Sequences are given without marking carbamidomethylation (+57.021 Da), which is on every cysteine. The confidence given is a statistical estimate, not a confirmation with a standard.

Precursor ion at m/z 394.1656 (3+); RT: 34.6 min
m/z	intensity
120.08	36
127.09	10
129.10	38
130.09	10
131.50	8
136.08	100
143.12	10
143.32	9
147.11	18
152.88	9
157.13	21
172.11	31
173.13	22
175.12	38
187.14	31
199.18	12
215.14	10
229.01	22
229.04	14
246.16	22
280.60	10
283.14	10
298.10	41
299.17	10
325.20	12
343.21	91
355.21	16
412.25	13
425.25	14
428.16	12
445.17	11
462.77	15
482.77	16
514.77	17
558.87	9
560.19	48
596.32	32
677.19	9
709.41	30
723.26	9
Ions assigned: 175.12: y1 | 246.16: y2 | 343.21: y3 | 172.11: y3^2+ | 298.10: b2 | 445.17: b3 | 560.19: b4 | 280.60: b4^2+ | 723.26: b5 | 325.20: y3-H2O | 120.08: imm(F) | 136.08: imm(Y)
Shortlist:
* CHFDYDPAR [99%]
Molecular formula: C51H69N15O16S
Monoisotopic mass: 1179.4767 Da
Precursor mass error: -1.5 ppm
Explained intensity: 50%
From protein: MAGUK p55 subfamily member 2 (MPP2, Q14168)
Residues: 256-264
Precursor neutral mass: 1179.475 Da

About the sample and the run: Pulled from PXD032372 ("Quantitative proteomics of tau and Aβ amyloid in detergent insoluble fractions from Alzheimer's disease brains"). Sample: Homo sapiens. The proteins had been digested by trypsin. The peptide ions were fragmented by HCD; the mass spectrometer was Orbitrap Eclipse.